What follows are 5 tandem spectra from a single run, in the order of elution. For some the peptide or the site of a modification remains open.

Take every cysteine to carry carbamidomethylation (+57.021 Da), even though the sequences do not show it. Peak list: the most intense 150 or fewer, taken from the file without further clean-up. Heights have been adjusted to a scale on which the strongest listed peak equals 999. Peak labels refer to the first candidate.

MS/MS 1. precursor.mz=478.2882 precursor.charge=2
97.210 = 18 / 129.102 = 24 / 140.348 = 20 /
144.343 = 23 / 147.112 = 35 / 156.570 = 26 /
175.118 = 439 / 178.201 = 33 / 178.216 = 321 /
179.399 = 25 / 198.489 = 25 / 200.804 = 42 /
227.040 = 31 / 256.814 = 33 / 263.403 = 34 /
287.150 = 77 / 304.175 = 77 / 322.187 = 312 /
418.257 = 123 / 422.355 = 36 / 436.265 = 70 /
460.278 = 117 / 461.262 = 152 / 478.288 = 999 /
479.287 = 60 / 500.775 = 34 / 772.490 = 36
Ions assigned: no ion series assigned
Peptide: no reliable match
Precursor neutral mass: 954.562 Da

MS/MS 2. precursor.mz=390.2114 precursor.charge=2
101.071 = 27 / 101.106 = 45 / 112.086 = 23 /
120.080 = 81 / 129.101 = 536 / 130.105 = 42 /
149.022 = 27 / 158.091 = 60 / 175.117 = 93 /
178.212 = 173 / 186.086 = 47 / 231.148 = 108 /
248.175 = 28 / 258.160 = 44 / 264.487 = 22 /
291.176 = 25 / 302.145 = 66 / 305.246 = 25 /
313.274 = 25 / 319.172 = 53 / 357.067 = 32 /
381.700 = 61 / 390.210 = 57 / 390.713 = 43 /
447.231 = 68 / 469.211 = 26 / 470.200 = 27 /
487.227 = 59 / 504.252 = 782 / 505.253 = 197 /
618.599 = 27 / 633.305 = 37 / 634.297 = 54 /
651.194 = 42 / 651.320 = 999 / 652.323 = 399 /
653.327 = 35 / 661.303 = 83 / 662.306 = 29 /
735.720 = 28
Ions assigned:
175.117,y1 +R
319.172,y3 +GS
447.231,y4 +Q
504.252,y5 +G
651.320,y6 +F
158.091,y1-NH3
302.145,y3-NH3
487.227,y5-NH3
633.305,y6-H2O
634.297,y6-NH3
258.160,b2-H2O
101.106,a1
248.175,a2
381.700,precursor-NH3++
390.210,precursor++
186.086,int(GQ)
101.071,imm Q
112.086,imm R-NH3
120.080,imm F
390.713,precursor++ iso1
505.253,y5 iso1
652.323,y6 iso1
653.327,y6 iso2
Peptide: KFGQGSR, fairly high, 95%
Modifications: none
Elemental formula: C33H54N12O10
Mass error: -0.4 ppm
Backbone bonds with an ion: 5 of 6
Organism: Homo sapiens
Precursor neutral mass: 778.408 Da
Order taken from the database: G5-S6

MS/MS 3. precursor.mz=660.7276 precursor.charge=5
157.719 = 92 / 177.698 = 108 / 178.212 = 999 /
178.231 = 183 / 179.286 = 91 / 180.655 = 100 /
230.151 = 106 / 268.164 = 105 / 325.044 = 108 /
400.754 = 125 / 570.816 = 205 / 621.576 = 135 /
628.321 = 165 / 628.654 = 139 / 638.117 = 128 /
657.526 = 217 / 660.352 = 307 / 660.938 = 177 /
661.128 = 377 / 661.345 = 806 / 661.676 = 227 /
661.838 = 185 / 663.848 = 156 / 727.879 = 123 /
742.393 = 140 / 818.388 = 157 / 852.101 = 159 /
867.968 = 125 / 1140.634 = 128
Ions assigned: no ion series assigned
Peptide: unidentified
Precursor neutral mass: 3298.602 Da

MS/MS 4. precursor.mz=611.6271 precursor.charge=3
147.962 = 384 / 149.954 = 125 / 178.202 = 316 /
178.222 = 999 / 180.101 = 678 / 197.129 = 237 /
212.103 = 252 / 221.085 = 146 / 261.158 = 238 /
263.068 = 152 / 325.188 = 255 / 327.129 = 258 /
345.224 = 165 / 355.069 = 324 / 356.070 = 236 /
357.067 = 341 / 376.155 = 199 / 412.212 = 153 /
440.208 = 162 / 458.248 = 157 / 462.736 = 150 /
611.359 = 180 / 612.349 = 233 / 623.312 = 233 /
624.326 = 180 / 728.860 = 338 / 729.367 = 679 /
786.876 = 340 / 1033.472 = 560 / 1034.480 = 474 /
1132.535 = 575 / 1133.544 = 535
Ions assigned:
345.224,y3 +VAR
623.312,y5 +YD
1033.472,y9
1132.535,y10 +V
728.860,y13++ +PNI
376.155,b3 +IM(ox)D
197.129,b2-CH4SO
325.188,int(PNI)
327.129,int(DPN)
729.367,y13++ iso1
1034.480,y9 iso1
1133.544,y10 iso1
Peptide: IM(ox)DPNIVGSEHYDVAR as its M+1 isotope, fairly high, 90%
Modifications: oxidation on M2
Elemental formula: C78H122N22O27S
Backbone bonds with an ion: 5 of 15
Precursor neutral mass: 1831.859 Da (M+1 peak)
Order taken from the database: I1-D3, P4-I6, G8-H11, Y12-D13, V14-R16

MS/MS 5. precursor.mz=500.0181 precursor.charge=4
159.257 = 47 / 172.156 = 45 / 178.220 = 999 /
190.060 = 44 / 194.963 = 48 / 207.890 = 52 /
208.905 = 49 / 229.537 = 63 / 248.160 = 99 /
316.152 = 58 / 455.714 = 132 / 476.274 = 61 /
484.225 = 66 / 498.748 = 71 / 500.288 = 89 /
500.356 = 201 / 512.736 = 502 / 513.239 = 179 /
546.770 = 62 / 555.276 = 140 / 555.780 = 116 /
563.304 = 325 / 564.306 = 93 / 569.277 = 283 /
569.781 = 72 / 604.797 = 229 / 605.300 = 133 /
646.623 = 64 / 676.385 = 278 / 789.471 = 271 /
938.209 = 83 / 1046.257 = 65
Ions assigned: no ion series assigned
Peptide: not identified
Precursor neutral mass: 1996.043 Da

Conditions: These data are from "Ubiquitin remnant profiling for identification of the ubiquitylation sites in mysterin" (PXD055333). organism=Homo sapiens. Recorded for this sample: strain: HEK293T; material: cells; genotype: mysterin RZ finger mutant (H4509A) overexpression; extract: K-ε-GG ubiquitin remnant peptide enrichment. The sample was digested using trypsin. Instrument and fragmentation method: Orbitrap Fusion Lumos, HCD.